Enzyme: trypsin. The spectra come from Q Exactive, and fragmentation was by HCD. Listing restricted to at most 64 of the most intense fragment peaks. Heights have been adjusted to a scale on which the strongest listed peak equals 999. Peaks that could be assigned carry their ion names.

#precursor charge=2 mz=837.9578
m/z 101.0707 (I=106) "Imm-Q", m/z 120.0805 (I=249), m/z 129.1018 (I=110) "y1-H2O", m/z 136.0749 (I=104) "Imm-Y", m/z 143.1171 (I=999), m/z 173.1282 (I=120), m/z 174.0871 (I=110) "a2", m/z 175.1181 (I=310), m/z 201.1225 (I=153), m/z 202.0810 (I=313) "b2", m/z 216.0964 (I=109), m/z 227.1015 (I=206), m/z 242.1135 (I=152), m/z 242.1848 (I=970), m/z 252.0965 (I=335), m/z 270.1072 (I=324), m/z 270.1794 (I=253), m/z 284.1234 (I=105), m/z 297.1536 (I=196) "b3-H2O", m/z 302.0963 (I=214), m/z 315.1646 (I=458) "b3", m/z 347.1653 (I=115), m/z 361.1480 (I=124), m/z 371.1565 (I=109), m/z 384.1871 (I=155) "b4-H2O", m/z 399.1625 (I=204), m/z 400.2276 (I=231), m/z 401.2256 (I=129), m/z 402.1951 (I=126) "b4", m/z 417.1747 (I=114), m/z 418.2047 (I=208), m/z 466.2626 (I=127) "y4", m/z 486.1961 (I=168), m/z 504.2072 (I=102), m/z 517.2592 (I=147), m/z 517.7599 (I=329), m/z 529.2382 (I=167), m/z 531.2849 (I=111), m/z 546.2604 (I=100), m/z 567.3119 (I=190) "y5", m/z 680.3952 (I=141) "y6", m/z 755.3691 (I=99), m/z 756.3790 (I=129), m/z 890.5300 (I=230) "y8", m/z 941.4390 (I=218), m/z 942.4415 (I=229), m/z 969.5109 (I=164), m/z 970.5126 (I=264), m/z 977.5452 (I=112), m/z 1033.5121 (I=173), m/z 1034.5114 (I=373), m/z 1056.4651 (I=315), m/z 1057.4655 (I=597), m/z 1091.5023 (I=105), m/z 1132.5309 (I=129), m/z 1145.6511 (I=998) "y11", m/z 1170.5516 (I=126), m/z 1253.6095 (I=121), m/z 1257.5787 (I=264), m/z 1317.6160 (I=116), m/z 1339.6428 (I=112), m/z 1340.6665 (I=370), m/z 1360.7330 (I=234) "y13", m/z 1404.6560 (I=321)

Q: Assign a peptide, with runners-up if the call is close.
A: NSLSQPASPIITGYVK [0.99]